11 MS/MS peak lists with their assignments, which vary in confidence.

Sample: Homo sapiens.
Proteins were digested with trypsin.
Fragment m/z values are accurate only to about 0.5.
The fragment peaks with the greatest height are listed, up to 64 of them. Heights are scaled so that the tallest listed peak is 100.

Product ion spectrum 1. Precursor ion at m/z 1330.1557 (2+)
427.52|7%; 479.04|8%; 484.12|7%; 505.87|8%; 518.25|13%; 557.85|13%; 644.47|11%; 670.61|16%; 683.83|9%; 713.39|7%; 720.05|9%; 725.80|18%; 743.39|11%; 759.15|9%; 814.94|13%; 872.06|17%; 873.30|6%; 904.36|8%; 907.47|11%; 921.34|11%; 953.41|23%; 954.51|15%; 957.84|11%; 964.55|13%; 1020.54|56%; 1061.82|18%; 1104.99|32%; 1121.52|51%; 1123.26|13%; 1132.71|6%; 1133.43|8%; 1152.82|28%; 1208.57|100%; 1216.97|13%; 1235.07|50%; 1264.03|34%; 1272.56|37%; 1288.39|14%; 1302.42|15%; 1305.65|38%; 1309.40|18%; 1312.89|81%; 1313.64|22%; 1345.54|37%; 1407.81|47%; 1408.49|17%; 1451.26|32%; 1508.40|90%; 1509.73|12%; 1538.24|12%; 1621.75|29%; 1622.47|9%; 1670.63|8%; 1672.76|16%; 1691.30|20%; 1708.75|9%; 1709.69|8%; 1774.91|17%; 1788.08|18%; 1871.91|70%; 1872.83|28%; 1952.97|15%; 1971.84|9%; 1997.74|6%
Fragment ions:
| m/z | ion |
|---|---|
| 644.47 | y5 |
| 1020.54 | y8 +FND |
| 1121.52 | y9 +T |
| 1208.57 | y10 +S |
| 1407.81 | y12 +AQ |
| 1621.75 | y14 +IT |
| 1708.75 | y15 +S |
| 1871.91 | y16 +Y |
| 1272.56 | y23^2 |
| 1952.97 | y17-H2O |
| 1235.07 | y22-H2O^2 |
| 1133.43 | b11-H2O |
| 1305.65 | b13-H2O |
| 1997.74 | b19-H2O |
| 1709.69 | y15+i |
| 1872.83 | y16+i |
Assignment: N[Deamidated]GQGFALVYSITAQSTFNDLQDLR (prob. 0.90)

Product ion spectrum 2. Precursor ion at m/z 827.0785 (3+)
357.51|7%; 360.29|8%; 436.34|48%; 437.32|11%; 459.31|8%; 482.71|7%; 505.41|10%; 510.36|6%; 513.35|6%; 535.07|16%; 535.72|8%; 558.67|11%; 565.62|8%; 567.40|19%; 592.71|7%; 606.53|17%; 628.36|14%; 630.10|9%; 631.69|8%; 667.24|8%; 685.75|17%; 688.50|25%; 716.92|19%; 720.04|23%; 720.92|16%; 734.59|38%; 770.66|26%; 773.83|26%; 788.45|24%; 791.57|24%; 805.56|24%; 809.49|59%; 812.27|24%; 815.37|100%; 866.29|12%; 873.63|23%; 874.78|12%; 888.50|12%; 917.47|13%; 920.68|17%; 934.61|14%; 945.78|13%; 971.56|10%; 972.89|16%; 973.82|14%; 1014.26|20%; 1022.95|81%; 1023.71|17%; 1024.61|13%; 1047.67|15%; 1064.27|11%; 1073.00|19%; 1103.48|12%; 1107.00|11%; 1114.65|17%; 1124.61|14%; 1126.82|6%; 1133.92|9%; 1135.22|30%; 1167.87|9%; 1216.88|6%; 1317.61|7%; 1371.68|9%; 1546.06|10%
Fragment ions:
| m/z | ion |
|---|---|
| 436.34 | y4 |
| 606.53 | y6 +AV |
| 734.59 | y7 +Q |
| 805.56 | y8 +A |
| 934.61 | y9 +E |
| 1047.67 | y10 +L |
| 1107.00 | y20^2 |
| 770.66 | y21^3 +P |
| 1216.88 | b11 |
| 716.92 | b13^2 +SE |
| 1546.06 | b14 +L |
| 773.83 | b14^2 |
| 1022.95 | b19^2 |
| 1064.27 | b20-H2O^2 |
| 1114.65 | b21-H2O^2 |
| 788.45 | y8-NH3 or y22-H2O^3 |
| 873.63 | b8 or b16^2 |
| 437.32 | y4+i |
Assignment: VAPSKW[Trp->Kynurenin]EAVDESELEAQAVTTSK (prob. 0.75)

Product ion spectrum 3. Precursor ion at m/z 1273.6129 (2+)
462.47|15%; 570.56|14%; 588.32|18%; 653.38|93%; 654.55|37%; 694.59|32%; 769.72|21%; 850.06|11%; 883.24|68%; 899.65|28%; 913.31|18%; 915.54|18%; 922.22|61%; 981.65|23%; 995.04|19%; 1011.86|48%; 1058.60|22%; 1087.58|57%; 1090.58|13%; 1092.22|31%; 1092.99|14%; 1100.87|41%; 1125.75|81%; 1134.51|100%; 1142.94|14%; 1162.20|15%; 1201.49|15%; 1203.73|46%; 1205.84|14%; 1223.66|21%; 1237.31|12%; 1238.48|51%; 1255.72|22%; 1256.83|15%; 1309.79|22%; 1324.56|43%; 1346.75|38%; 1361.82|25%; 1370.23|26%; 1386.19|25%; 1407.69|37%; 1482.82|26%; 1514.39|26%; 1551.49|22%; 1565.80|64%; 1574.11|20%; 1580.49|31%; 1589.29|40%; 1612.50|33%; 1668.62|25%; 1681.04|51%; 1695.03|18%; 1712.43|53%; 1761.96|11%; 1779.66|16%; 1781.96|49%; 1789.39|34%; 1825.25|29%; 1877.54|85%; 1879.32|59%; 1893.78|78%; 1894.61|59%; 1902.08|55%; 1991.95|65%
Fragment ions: none made
Assignment: unknown

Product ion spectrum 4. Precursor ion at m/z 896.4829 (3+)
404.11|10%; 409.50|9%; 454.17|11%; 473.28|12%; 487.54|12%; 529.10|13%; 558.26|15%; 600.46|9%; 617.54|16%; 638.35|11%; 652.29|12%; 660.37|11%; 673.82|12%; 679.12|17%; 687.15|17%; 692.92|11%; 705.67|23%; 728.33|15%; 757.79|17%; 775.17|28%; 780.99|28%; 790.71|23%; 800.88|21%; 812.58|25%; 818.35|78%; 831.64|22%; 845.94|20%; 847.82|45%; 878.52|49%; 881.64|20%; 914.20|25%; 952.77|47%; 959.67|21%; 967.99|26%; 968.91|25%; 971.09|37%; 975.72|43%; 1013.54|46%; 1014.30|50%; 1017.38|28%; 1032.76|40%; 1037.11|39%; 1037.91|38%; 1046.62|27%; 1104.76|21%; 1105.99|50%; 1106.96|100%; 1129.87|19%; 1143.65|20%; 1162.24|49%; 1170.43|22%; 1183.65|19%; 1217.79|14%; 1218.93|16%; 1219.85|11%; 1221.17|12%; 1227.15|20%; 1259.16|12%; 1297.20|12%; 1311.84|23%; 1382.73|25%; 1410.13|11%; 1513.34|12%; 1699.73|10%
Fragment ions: none made
Assignment: unassigned

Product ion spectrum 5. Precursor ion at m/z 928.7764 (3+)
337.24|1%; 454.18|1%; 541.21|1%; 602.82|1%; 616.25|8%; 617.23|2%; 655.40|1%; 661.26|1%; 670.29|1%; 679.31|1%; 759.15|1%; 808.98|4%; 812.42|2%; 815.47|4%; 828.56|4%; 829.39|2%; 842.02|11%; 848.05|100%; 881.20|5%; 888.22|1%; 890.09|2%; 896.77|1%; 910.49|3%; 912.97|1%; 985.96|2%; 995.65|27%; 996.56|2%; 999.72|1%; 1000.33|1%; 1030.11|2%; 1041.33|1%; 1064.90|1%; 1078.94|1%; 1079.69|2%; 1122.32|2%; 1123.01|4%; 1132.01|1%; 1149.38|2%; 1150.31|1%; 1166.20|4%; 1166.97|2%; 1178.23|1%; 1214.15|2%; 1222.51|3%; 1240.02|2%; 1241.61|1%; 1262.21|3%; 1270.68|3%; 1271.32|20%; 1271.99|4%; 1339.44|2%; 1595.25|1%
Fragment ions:
| m/z | ion |
|---|---|
| 995.65 | y18^2 |
| 1123.01 | y20^2 +SS[Phospho] |
| 1166.20 | y21^2 +S |
| 848.05 | y23^3 +PL |
| 842.02 | y23-H2O^3 |
| 1271.99 | y24-H3PO4^2 |
| 1270.68 | b25-H3PO4^2 |
| 1271.32 | y23^2 or b24^2 |
Assignment: GSVPLSSS[Phospho]PPATHFPDETEITNPVPK (prob. 0.90)

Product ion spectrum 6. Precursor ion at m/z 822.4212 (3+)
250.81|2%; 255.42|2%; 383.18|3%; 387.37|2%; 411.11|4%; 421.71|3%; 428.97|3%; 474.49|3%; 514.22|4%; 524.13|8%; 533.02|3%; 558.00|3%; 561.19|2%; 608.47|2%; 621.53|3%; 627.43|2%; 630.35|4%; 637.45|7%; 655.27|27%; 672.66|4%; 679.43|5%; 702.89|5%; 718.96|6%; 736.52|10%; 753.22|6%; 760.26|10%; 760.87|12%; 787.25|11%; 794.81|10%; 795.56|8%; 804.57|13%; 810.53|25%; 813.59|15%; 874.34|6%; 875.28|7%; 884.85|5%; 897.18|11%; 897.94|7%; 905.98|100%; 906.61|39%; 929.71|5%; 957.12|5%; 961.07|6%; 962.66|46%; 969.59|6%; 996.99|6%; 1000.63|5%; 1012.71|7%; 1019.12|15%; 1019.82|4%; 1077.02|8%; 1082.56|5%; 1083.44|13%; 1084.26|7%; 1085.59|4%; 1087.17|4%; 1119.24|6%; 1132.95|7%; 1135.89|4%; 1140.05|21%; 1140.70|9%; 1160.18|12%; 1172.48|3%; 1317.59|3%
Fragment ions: none made
Assignment: no reliable match

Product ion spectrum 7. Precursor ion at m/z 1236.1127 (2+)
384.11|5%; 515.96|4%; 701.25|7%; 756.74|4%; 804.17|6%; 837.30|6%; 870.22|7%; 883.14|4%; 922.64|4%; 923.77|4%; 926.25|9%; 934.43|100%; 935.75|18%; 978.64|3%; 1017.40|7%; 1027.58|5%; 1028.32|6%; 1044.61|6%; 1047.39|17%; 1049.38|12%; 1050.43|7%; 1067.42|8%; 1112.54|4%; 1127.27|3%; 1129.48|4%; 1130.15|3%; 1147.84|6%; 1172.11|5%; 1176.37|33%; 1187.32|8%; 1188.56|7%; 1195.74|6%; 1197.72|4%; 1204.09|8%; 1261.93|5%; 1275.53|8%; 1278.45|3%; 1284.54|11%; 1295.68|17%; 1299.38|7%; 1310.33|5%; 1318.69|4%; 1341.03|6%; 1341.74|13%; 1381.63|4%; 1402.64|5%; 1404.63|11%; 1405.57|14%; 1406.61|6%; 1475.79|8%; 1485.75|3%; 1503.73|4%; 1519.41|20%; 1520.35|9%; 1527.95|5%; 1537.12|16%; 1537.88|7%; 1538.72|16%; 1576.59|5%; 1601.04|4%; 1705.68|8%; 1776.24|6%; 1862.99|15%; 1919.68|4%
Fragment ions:
| m/z | ion |
|---|---|
| 837.30 | y7 |
| 934.43 | y8 +P |
| 1047.39 | y9 +I |
| 1176.37 | y10 +E |
| 1275.53 | y11 +V |
| 1404.63 | y12 +E |
| 1475.79 | y13 +A |
| 1576.59 | y14 +T |
| 1862.99 | y17 +SAQ |
| 1067.42 | b10 |
| 1295.68 | b12 +EV |
| 1049.38 | b10-H2O |
| 1278.45 | b12-NH3 |
Assignment: FLSNFSAQTAEVEIPGEFLM[Oxidation]PK (prob. 0.65); else FLSNFSAQTAEVEIP[Oxidation]GEFLMPK (prob. 0.15); else FLSNFSAQTAEVEIPGEFLMP[Oxidation]K (prob. 0.05)
These differ only in where the modification sits.

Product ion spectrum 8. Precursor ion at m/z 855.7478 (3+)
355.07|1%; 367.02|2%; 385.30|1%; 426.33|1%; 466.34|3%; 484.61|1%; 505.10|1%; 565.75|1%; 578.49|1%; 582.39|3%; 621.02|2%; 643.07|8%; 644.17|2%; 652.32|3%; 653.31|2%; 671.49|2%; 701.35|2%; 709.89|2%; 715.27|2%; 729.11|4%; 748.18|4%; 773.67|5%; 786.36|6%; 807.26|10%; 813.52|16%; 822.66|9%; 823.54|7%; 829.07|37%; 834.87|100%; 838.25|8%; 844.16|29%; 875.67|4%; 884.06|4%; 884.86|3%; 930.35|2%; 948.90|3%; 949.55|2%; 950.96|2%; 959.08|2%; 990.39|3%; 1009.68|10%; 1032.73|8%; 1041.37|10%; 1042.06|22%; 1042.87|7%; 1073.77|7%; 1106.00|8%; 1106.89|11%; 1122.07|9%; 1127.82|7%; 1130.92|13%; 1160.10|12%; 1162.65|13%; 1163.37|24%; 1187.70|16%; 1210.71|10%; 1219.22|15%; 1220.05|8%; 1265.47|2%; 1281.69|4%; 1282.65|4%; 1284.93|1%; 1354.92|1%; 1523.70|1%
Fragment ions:
| m/z | ion |
|---|---|
| 1281.69 | y11 |
| 1523.70 | y13 +LE |
| 884.06 | y15^2 +SR |
| 1041.37 | y18^2 +GEE |
| 1106.00 | y19^2 +E |
| 1162.65 | y20^2 +L |
| 1219.22 | y21^2 +L |
| 813.52 | y21^3 |
| 643.07 | b11^2 |
| 466.34 | b4-H2O |
| 652.32 | b6-H2O |
| 807.26 | b21^3 or y21-H2O^3 |
| 653.31 | b6-H2O+i |
Assignment: KLLEGEESRLESGM[Dioxidation]QNM[Oxidation]SIHTK (prob. 0.80)

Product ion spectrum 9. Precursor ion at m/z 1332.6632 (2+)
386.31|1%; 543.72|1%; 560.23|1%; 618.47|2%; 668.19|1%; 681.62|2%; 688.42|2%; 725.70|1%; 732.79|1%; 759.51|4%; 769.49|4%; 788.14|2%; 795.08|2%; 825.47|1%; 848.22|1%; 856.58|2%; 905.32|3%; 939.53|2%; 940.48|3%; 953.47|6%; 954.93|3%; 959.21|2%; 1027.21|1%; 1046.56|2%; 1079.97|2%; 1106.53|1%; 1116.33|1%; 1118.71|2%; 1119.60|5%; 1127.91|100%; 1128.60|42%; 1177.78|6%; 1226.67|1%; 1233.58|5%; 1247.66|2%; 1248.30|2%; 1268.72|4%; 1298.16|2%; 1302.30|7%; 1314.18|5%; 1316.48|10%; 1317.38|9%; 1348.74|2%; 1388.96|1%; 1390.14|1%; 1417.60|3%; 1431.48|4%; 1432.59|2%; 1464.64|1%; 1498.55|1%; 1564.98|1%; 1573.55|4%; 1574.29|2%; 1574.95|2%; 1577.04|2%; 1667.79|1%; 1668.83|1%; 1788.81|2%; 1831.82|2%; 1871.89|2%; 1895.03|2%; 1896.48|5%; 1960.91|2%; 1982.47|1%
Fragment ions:
| m/z | ion |
|---|---|
| 759.51 | y7 |
| 1302.30 | y12 |
| 1417.60 | y13 +D |
| 1573.55 | y15 +GV |
| 1127.91 | y21^2 |
| 1177.78 | y22^2 +V |
| 1431.48 | a13 |
Assignment: FYVPPTQE[Methyl]DGVDPVEAFAQNVLSK (prob. 0.15); else FYVPPTQEDGVDPVE[Methyl]AFAQNVLSK (prob. 0.10); else FYVPPTQED[Methyl]GVDPVEAFAQNVLSK (prob. 0.05)
These differ only in where the modification sits.

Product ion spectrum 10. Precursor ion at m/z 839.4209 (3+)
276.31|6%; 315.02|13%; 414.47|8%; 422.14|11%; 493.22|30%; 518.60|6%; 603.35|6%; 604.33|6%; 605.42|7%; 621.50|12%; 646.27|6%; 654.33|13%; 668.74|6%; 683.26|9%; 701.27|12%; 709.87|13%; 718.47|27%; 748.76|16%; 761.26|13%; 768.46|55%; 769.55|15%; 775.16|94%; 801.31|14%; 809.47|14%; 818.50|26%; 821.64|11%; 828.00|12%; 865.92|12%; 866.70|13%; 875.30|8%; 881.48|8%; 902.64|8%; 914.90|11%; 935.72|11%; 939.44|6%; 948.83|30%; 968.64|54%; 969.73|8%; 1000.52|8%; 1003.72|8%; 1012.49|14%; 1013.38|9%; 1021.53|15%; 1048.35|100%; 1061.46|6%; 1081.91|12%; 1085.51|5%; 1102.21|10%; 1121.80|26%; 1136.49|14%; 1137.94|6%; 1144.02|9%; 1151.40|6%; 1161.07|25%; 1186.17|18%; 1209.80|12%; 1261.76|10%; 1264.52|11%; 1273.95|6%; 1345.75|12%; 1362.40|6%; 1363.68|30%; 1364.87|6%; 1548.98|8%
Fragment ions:
| m/z | ion |
|---|---|
| 422.14 | y3 +M[Oxidation]QK |
| 493.22 | y4 +A |
| 621.50 | y5 +Q |
| 768.46 | y6 +F |
| 881.48 | y7 +L |
| 968.64 | y8 +S |
| 1209.80 | y10 +QI |
| 605.42 | y10^2 |
| 748.76 | y13^2 +TGQ |
| 1081.91 | y18^2 |
| 646.27 | b6 |
| 761.26 | b7 +D |
| 1021.53 | b9 +PY |
| 654.33 | b12^2 +TGQ |
| 718.47 | b13^2 +Q |
| 1548.98 | b14 +I |
| 775.16 | b14^2 |
| 818.50 | b15^2 +S |
| 875.30 | b16^2 +L |
| 948.83 | b17^2 +F |
| 1012.49 | b18^2 +Q |
| 1048.35 | b19^2 +A |
| 1121.80 | b20^2 +M[Oxidation] |
| 603.35 | y5-H2O |
| 809.47 | b15-H2O^2 |
| 865.92 | b16-H2O^2 |
| 939.44 | b17-H2O^2 |
| 769.55 | y6+i |
| 969.73 | y8+i |
Assignment: [Delta:H(2)C(2)]-AVTGYKDPYTGQQISLFQAM[Oxidation]QK (prob. 0.70)

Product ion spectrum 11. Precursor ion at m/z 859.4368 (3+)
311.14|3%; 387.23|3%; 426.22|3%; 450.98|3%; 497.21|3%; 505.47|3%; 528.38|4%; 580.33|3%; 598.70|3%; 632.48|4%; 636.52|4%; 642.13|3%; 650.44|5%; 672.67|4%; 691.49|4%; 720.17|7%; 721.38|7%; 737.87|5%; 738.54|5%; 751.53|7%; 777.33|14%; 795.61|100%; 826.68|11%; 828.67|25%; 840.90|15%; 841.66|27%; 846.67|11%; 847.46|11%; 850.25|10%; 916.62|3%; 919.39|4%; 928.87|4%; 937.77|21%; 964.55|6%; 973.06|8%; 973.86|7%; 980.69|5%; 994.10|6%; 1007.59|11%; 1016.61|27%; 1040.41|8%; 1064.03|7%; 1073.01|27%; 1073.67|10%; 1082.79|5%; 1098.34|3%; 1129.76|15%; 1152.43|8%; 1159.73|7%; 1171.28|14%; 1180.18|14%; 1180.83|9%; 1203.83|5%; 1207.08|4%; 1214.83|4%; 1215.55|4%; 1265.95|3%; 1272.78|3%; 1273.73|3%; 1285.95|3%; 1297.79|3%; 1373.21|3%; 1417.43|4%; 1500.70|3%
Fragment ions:
| m/z | ion |
|---|---|
| 828.67 | y8 |
| 1159.73 | y10 +IW[Dioxidation] |
| 580.33 | y10^2 |
| 1272.78 | y11 +I |
| 737.87 | y13^2 +TT |
| 937.77 | y17^2 |
| 973.06 | y18^2 +A |
| 1016.61 | y19^2 +S |
| 1073.01 | y20^2 +L |
| 1129.76 | y21^2 +I |
| 632.48 | b6 |
| 1180.18 | b22^2 |
| 1215.55 | b23^2 +A |
| 387.23 | y4-NH3 |
| 1007.59 | y19-H2O^2 |
| 841.66 | b9-H2O |
| 1171.28 | b22-H2O^2 |
| 1273.73 | y11+i |
Assignment: GNFILSAGVDKTTIIW[Dioxidation]DAHTGEAK (prob. 0.85)